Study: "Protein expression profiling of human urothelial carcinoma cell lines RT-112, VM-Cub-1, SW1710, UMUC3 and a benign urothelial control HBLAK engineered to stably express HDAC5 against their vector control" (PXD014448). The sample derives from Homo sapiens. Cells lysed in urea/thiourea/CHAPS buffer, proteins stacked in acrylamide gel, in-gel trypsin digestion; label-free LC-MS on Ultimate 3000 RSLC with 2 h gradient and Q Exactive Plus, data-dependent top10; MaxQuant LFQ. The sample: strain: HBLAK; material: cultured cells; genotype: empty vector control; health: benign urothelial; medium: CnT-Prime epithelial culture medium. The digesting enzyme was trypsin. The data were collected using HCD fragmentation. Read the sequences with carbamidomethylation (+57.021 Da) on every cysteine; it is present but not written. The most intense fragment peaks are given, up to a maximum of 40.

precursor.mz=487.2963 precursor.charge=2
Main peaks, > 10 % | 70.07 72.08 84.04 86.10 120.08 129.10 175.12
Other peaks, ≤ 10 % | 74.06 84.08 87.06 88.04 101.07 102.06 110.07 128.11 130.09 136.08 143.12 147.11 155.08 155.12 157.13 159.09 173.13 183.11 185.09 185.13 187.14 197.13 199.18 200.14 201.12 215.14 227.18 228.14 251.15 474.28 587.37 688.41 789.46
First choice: LATTLWLR, probability 99%
Modifications: none; Chemical formula: C46H76N12O11; Monoisotopic mass: 972.5757 Da; Bonds covered: 5 of 7; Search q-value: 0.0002; Source protein: Reticulophagy regulator 2 (RETREG2, Q8NC44); Order not fixed by the main ion series: L1-A2, W6-L7
Ion assignments: 175.12 = y(1) +R, 474.28 = y(3) +WL, 587.37 = y(4) +L, 688.41 = y(5) +T, 789.46 = y(6) +T, 185.13 = b(2) +LA, 157.13 = a(2), 187.14 = int(TL-CO), 197.13 = int(TL-H2O), 215.14 = int(TL), 74.06 = immonium T, 86.10 = immonium L/I, 159.09 = immonium W